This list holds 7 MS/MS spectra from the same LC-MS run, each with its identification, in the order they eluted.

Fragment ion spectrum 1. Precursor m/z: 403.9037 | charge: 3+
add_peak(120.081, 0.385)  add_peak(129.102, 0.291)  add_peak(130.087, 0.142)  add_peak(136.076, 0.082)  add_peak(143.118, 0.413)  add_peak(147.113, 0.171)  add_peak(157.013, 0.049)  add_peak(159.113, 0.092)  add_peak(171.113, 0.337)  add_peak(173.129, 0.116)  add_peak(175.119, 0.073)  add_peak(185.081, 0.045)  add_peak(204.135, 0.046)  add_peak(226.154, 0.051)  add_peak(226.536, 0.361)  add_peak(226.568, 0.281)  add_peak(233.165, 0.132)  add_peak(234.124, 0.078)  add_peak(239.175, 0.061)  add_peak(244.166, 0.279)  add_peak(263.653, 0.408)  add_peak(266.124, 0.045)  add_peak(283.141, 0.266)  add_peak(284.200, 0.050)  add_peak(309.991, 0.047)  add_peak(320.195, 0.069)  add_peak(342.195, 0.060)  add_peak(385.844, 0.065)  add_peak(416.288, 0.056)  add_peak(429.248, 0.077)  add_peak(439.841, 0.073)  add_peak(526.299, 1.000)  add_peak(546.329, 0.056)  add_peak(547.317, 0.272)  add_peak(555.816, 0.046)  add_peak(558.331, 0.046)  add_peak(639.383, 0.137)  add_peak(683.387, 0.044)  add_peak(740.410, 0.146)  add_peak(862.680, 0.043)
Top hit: VSGLIGHAISAGK, very likely, 90%
Identified fragments:
129.102 y1-H2O
130.087 y1-NH3
147.113 y1
159.113 a2
204.135 y2
342.195 y7^2+
546.329 y6
555.816 y12^2+
683.387 y7
740.410 y8

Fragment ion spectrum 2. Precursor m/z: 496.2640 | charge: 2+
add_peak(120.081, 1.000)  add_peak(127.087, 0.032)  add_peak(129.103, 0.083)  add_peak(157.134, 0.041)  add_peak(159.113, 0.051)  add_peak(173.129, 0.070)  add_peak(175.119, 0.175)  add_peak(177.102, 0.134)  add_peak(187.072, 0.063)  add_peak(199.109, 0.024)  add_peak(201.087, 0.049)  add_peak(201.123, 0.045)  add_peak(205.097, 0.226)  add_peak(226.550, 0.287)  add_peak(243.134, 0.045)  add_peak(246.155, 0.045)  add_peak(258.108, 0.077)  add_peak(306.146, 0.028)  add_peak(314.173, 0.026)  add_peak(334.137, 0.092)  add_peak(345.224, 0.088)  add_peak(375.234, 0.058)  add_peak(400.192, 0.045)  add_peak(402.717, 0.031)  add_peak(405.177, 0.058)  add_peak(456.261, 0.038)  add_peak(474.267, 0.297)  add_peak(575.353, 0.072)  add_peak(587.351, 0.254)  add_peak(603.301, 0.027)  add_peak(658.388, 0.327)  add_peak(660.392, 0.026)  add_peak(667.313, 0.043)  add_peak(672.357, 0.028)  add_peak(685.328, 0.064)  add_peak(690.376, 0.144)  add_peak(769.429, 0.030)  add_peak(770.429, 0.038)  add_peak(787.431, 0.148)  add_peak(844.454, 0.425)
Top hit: FGEAIEVAR, near certain, 99%
Identified fragments:
120.081 Imm-F
175.119 y1
177.102 a2
187.072 int(GE)
201.087 int(EA)
205.097 b2
243.134 int(IE)
246.155 y2
258.108 int(GEA)
306.146 a3
314.173 int(EAI)
334.137 b3
345.224 y3
405.177 b4
456.261 y4-H2O
474.267 y4
587.351 y5
658.388 y6
787.431 y7
844.454 y8
Likely interfering peptide: NREPTSLDSLSIR (3+, m/z 496.60): y3 375.234, b3 400.192, y5 575.353, b6 685.328, y6 690.376

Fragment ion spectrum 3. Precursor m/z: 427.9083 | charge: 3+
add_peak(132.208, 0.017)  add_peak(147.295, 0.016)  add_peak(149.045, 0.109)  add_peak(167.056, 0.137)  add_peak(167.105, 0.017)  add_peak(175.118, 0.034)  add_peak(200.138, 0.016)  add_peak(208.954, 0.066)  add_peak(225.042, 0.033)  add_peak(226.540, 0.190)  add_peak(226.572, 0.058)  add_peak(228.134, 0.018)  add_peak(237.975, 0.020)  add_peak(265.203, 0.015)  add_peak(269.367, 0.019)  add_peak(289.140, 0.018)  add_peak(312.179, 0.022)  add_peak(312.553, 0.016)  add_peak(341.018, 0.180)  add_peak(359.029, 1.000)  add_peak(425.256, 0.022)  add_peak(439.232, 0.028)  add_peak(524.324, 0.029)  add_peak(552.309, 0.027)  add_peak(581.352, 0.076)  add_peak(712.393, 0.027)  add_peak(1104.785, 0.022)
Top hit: QTLNIMGVIHR, very likely, 90%
Identified fragments:
175.118 y1
312.179 y2
425.256 y3
439.232 b4-H2O
524.324 y4
552.309 b5-H2O
581.352 y5
712.393 y6

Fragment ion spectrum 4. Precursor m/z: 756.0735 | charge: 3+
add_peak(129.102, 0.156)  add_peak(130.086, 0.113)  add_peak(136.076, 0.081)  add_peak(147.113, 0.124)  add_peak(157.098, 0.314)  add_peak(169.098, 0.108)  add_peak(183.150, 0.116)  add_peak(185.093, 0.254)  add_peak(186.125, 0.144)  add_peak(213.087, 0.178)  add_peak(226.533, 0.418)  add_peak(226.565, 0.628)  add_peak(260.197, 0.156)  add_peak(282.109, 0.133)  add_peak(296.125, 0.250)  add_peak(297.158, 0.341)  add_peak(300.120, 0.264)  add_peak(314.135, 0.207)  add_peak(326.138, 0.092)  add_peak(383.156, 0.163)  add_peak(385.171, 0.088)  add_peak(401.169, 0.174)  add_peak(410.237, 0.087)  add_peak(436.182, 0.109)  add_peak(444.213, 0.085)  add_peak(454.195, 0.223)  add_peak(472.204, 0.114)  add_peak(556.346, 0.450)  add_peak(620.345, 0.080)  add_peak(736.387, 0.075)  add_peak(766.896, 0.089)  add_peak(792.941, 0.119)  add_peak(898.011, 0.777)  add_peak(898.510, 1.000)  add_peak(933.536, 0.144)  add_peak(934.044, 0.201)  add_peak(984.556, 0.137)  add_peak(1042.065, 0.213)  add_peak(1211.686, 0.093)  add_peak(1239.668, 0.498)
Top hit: SPDTAPLIYRPEGEAIPAQLK, very likely, 90%
Identified fragments:
129.102 y1-H2O
130.086 y1-NH3
136.076 Imm-Y
147.113 y1
157.098 a2
169.098 int(AP)
185.093 b2
213.087 int(PD)
260.197 y2
282.109 b3-H2O
296.125 int(PDT-H2O)
297.158 int(PAQ)
300.120 b3
314.135 int(PDT)
383.156 b4-H2O
385.171 int(PDTA)
401.169 b4
410.237 int(IPAQ)
444.213 a5
454.195 b5-H2O
472.204 b5
556.346 y5
792.941 y14^2+
898.011 y16^2+
898.510 y16^2+ isotope
933.536 y17^2+
934.044 y17^2+ isotope

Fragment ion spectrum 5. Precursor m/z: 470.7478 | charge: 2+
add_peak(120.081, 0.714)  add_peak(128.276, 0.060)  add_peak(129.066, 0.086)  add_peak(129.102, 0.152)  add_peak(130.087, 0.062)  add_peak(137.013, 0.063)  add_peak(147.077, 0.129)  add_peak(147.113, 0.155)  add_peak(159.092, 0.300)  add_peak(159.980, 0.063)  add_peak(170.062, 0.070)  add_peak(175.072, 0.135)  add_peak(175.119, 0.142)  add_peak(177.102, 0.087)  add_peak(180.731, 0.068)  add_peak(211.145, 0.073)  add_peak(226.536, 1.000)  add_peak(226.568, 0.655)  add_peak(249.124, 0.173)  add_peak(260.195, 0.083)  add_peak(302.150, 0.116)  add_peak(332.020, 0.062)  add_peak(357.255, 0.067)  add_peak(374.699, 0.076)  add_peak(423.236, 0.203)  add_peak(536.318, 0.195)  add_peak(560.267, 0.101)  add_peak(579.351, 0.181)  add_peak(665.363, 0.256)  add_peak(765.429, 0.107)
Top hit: AGFELFTR, near certain, 99%
Identified fragments:
120.081 Imm-F
129.066 b2
175.119 y1
423.236 y3
536.318 y4
665.363 y5

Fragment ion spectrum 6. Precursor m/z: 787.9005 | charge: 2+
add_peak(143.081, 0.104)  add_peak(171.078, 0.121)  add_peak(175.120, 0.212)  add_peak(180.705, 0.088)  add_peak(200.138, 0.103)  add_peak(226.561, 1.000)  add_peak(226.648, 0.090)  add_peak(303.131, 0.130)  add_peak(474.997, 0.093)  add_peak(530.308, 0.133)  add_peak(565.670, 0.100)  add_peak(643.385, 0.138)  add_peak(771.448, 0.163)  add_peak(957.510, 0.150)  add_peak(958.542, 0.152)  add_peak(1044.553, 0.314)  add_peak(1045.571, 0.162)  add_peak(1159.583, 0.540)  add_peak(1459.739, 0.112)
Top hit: STNLDSWQLNQLR, near certain, 99%
Identified fragments:
171.078 b2-H2O
175.120 y1
303.131 b3
530.308 y4
643.385 y5
771.448 y6
957.510 y7
1044.553 y8
1159.583 y9

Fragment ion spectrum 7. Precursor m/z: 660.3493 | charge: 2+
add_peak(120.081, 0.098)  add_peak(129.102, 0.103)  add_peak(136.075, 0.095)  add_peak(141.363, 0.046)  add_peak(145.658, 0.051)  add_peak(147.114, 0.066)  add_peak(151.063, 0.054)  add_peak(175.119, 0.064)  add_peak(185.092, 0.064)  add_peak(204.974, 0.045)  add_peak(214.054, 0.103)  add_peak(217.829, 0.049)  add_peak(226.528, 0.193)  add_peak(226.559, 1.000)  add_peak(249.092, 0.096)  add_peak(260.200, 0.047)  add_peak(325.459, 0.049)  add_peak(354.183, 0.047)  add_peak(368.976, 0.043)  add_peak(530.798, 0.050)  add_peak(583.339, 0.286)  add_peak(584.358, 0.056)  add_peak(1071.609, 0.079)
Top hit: TM(+15.99)FDILPPELK, very likely, 90%
Identified fragments:
120.081 Imm-F
129.102 y1-H2O
147.114 y1
185.092 b2-CH4SO
249.092 b2
260.200 y2
583.339 y5
1071.609 y9

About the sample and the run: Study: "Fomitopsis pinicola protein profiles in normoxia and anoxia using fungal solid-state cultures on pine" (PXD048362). The sample comes from Fomitopsis pinicola. Protein digestion was performed with trypsin. Acquisition instrument: Orbitrap Exploris 480.